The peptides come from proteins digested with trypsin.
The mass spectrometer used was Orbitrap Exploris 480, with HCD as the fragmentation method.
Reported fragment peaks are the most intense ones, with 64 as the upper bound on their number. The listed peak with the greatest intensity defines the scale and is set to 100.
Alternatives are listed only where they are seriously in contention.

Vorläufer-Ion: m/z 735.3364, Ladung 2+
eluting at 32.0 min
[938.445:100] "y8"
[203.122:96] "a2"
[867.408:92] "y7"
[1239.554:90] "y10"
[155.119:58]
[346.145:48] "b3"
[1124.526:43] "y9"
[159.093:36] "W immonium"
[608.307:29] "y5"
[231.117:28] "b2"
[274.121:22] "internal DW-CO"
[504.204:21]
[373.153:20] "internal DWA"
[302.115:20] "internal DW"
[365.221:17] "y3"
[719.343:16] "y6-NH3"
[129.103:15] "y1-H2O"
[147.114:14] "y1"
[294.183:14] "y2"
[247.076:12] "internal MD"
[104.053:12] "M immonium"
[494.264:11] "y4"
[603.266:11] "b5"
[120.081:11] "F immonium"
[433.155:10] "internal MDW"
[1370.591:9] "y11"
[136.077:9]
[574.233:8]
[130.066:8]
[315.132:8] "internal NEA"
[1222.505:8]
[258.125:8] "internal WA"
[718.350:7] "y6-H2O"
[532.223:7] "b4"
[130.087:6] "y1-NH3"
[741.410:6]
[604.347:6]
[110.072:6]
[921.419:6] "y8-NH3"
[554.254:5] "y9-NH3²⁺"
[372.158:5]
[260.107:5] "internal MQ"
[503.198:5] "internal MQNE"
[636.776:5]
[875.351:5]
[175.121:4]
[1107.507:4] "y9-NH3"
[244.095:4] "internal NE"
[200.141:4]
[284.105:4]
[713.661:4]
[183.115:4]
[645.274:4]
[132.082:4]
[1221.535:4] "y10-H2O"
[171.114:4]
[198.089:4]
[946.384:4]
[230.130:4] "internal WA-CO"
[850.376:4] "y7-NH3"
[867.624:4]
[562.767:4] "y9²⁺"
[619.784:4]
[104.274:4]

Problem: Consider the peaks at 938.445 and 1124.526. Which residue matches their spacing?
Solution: Peak-to-peak difference 186.081; matches tryptophan (W), residue mass 186.079.

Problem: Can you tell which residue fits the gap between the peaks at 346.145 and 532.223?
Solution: The two peaks differ by 186.078; this matches tryptophan (W), residue mass 186.079.

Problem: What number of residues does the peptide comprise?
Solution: It contains 12 residues.

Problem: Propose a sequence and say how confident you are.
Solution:
#1 VMDWAMQNEAFK	almost certain

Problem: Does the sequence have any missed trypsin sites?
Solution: None present.

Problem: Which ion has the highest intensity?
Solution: m/z 938.445: y8, the last 8 residues (AMQNEAFK), charge 1+.

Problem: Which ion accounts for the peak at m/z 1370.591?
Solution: That peak, m/z 1370.591, is y11: the last 11 residues (MDWAMQNEAFK), charge 1+.

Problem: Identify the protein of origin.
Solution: L-glutamate gamma-semialdehyde dehydrogenase (C3Y92_01280, A0A4V0YQD7, Solidesulfovibrio carbinolicus), residues 37 to 48.